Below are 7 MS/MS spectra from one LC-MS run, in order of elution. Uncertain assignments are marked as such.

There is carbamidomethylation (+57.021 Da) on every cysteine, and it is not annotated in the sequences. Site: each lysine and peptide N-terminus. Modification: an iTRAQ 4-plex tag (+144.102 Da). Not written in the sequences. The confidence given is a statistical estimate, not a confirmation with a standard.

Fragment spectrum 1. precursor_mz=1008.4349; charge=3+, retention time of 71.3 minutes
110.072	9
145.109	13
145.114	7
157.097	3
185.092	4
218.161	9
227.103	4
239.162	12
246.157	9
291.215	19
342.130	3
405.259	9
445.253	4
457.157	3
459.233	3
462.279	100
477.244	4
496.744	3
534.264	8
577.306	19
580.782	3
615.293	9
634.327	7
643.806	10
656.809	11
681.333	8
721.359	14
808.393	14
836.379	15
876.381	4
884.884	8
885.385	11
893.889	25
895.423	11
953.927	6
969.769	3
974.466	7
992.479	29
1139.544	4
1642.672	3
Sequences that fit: {"TSGSGFHREGSTPEDDFPS[Phospho]SSGN[Deamidated]GNK": "90%"}
Mass error: +0.2 ppm; Backbone bonds with an ion: 12 of 25; Residues whose order the peaks leave open: S2-S4, H7-G10, S11-S19
Assignments:
m/z 110.072: imm. H
m/z 145.109: cleaved tag
m/z 218.161: a1
m/z 227.103: PE internal
m/z 246.157: b1
m/z 291.215: y1
m/z 342.130: PED internal
m/z 405.259: y2
m/z 445.253: y3-NH3
m/z 457.157: PEDD internal
m/z 459.233: b4-H2O
m/z 462.279: y3
m/z 477.244: b4
m/z 534.264: b5
m/z 577.306: y4
m/z 580.782: b10++
m/z 615.293: b11-H2O++
m/z 634.327: y5
m/z 681.333: b6
m/z 721.359: y6
m/z 808.393: y7
m/z 836.379: b15-H2O++
m/z 893.889: b16-H2O++
m/z 974.466: y9-H3PO4

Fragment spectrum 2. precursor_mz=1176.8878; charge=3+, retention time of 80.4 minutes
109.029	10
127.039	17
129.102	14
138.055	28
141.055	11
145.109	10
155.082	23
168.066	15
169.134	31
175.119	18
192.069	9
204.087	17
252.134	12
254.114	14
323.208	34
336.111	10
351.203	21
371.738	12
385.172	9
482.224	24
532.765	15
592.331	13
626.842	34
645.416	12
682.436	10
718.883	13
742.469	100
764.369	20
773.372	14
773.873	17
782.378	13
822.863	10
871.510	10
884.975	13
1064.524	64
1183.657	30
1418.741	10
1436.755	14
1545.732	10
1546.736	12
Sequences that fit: {"YGGSVGSRSS[Phospho]PPATDPGPVPSS[Phospho]PSQEPPTKR via the M+1 peak": "65%", "YGGS[Phospho]VGSRSSPPATDPGPVPSS[Phospho]PSQEPPTKR via the M+1 peak": "5%", "YGGSVGS[Phospho]RSSPPATDPGPVPSS[Phospho]PSQEPPTKR via the M+1 peak": "5%", "YGGSVGSRS[Phospho]SPPATDPGPVPSS[Phospho]PSQEPPTKR via the M+1 peak": "5%"}
Assignments (best match):
m/z 145.109: cleaved tag
m/z 155.082: PG internal
m/z 175.119: y1
m/z 252.134: PGP internal
m/z 323.208: y4++
m/z 351.203: PGPV internal
m/z 371.738: y5++
m/z 385.172: PATD internal
m/z 482.224: PPATD internal
m/z 532.765: b10-H3PO4++
m/z 592.331: y9++
m/z 626.842: y10-H3PO4++
m/z 645.416: y4
m/z 718.883: y12-H3PO4++
m/z 742.469: y5
m/z 773.372: b15-H3PO4++
m/z 773.873: b15-H3PO4++ isotope
m/z 871.510: y6
m/z 1064.524: b10-H3PO4
m/z 1183.657: y9
m/z 1436.755: y12-H3PO4
m/z 1545.732: b15-H3PO4
m/z 1546.736: b15-H3PO4 isotope

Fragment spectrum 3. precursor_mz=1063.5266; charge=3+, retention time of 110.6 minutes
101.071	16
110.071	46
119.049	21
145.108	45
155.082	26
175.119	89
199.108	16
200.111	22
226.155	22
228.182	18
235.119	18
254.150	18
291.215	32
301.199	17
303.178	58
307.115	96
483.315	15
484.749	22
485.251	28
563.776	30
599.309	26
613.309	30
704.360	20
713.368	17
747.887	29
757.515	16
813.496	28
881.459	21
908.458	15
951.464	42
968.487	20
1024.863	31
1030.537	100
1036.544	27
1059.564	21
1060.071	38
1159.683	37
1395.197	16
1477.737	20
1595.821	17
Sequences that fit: {"RLS[Phospho]EEACPGVLSVAPTVTQPPGREEQR via the M+1 peak": "85%"}
Backbone bonds with an ion: 5 of 26; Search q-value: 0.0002; Residues whose order the peaks leave open: R1-C7, P8-A14, P15-Q19, P20-E25
Assignments:
m/z 101.071: imm. Q
m/z 145.108: cleaved tag
m/z 155.082: PG internal
m/z 175.119: y1
m/z 199.108: PT internal
m/z 254.150: PGV internal
m/z 303.178: y2
m/z 483.315: b3-H3PO4
m/z 484.749: y8++
m/z 485.251: y8++ isotope
m/z 563.776: b9-H3PO4++
m/z 613.309: b10-H3PO4++
m/z 713.368: b12-H3PO4++
m/z 747.887: y13++
m/z 951.464: y8-NH3
m/z 968.487: y8
m/z 1030.537: p-H3PO4+++
m/z 1059.564: y20++
m/z 1060.071: y20++ isotope
m/z 1395.197: y26-H3PO4++
m/z 1477.737: y13-NH3
m/z 1595.821: b14-H3PO4

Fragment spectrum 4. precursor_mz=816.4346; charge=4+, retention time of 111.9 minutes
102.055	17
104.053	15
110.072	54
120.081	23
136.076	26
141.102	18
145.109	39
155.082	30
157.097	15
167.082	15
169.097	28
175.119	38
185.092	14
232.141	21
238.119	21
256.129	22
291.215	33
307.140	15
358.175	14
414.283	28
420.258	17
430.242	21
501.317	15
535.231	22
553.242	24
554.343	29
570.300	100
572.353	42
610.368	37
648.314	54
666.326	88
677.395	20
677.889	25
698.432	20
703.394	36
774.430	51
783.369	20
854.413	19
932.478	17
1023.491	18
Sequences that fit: {"VAVSAMAVGEPGLASKPAS[Phospho]PAAGPTQEEK": "75%", "VAVSAMAVGEPGLAS[Phospho]KPASPAAGPTQEEK": "15%"}
Assignments (best match):
m/z 102.055: imm. E
m/z 104.053: imm. M
m/z 145.109: cleaved tag
m/z 238.119: GPT-H2O internal
m/z 256.129: GPT internal
m/z 291.215: y1
m/z 414.283: b3
m/z 420.258: y2
m/z 501.317: b4
m/z 554.343: b5-H2O
m/z 572.353: b5
m/z 698.432: PGLASK internal
m/z 703.394: b6
m/z 774.430: b7
m/z 932.478: y7

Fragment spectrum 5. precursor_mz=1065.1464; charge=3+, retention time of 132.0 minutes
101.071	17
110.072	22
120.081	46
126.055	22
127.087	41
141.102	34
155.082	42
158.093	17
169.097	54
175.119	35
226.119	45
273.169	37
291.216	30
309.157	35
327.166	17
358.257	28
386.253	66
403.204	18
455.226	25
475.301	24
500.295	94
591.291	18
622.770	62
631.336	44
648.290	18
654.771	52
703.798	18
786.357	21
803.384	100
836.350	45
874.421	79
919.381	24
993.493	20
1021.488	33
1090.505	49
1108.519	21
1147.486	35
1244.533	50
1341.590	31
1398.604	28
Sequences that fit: {"GAINMGDAFSPAPAGTQGPPPM[Oxidation]MGMNMNNR via the M+1 peak": "45%", "GAINMGDAFSPAPAGTQGPPPMM[Oxidation]GMNMNNR via the M+1 peak": "40%"}
Assignments (best match):
m/z 101.071: imm. Q
m/z 120.081: imm. F
m/z 127.087: GP-CO internal
m/z 141.102: PA-CO internal
m/z 155.082: GP internal
m/z 158.093: y1-NH3
m/z 169.097: PA internal
m/z 175.119: y1
m/z 226.119: PAG internal
m/z 273.169: b2
m/z 327.166: PAGT internal
m/z 358.257: a3
m/z 386.253: b3
m/z 403.204: y3
m/z 455.226: PAGTQ internal
m/z 500.295: b4
m/z 622.770: y11-CH4SO++
m/z 631.336: b5
m/z 648.290: y5
m/z 654.771: y11++
m/z 786.357: b7-NH3
m/z 803.384: b7
m/z 836.350: y7
m/z 874.421: b8
m/z 993.493: a9
m/z 1021.488: b9
m/z 1090.505: b10-H2O
m/z 1108.519: b10
m/z 1147.486: y10-CH4SO
m/z 1244.533: y24-NH3++
m/z 1341.590: y12-CH4SO
m/z 1398.604: y13-CH4SO

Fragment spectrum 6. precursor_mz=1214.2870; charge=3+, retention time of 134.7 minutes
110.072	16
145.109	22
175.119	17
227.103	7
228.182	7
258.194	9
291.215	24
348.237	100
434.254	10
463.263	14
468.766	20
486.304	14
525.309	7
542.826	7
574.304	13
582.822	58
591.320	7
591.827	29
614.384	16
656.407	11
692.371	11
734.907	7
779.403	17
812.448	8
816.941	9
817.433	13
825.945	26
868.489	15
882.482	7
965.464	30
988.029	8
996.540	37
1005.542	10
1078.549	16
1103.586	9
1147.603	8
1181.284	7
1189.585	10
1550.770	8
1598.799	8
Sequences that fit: {"RAQRPNS[Phospho]LDLSATNILDGSSIQIGESTQDGK via the M+1 peak": "98%"}
Backbone bonds with an ion: 13 of 30; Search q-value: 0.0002; Residues whose order the peaks leave open: R1-R4, P5-N6, S7-L8, D9-L16, G18-Q22, G24-E25
Assignments:
m/z 145.109: cleaved tag
m/z 291.215: y1
m/z 348.237: y2
m/z 434.254: b6++
m/z 463.263: y3
m/z 468.766: b7-H3PO4++
m/z 525.309: b8-H3PO4++
m/z 574.304: b8++
m/z 582.822: b9-H3PO4++
m/z 591.320: y4
m/z 656.407: b4
m/z 692.371: y5
m/z 779.403: y6
m/z 825.945: b14-H3PO4++
m/z 882.482: b15-H3PO4++
m/z 965.464: y8
m/z 988.029: b16++
m/z 996.540: b17-H3PO4++
m/z 1078.549: y9
m/z 1181.284: p-H3PO4+++
m/z 1189.585: y10-NH3
m/z 1550.770: y14

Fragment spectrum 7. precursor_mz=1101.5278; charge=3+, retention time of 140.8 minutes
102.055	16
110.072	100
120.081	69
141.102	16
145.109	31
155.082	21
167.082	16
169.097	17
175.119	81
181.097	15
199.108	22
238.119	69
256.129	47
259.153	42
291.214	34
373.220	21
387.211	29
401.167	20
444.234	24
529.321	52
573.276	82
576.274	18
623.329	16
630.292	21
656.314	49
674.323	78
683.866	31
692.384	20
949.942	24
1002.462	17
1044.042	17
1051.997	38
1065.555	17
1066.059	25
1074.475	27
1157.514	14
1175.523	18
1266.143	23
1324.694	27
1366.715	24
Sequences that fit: {"NQGETPTSDTPGTFFLPASLSANNT[Phospho]PTRR via the M+1 peak": "60%", "NQGETPTSDTPGTFFLPASLS[Phospho]ANNTPTRR via the M+1 peak": "15%", "NQGETPTSDTPGTFFLPAS[Phospho]LSANNTPTRR via the M+1 peak": "15%"}
Assignments (best match):
m/z 102.055: imm. E
m/z 120.081: imm. F
m/z 141.102: PA-CO internal
m/z 145.109: cleaved tag
m/z 155.082: PG internal
m/z 169.097: PA internal
m/z 175.119: y1
m/z 181.097: TP-H2O internal
m/z 199.108: TP internal
m/z 238.119: TPG-H2O internal
m/z 256.129: TPG internal
m/z 259.153: b1
m/z 387.211: b2
m/z 401.167: PTSD internal
m/z 444.234: b3
m/z 529.321: y4
m/z 573.276: b4
m/z 656.314: b5-H2O
m/z 674.323: b5
m/z 683.866: y13-H3PO4++
m/z 1065.555: y20-H3PO4++
m/z 1066.059: y20-H3PO4++ isotope
m/z 1074.475: b9
m/z 1157.514: b10-H2O
m/z 1175.523: b10
m/z 1366.715: y13-H3PO4

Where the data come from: The material is from Mus musculus. Experimental condition: material: primary astrocytes; extract: singly phosphorylated peptides; fraction: 2. Digestion: trypsin. Data were collected on Q Exactive.